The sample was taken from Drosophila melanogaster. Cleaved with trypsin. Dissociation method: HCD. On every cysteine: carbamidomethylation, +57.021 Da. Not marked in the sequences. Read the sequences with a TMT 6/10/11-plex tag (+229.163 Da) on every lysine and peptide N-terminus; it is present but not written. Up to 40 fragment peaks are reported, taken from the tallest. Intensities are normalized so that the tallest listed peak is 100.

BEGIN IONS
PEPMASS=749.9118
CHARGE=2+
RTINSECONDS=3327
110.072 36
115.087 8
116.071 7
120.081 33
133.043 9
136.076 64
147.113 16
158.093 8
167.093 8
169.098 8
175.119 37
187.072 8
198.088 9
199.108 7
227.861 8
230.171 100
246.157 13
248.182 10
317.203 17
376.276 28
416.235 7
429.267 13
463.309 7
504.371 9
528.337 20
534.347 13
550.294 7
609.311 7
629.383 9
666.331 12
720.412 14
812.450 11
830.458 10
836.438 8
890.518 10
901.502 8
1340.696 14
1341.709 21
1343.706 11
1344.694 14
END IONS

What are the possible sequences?
1. SYEGIGEASK | 99%

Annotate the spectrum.
y1 at 376.276, y2 at 463.309, y3 at 534.347, y5 at 720.412, y7 at 890.518, b1 at 317.203, b3 at 609.311, b4 at 666.331, b6 at 836.438, imm. Y at 136.076, tag ion at 230.171

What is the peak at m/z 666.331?
m/z 666.331 is b4: the first 4 residues (SYEG), charge 1+.

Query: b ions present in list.
b1, b3, b4 and b6.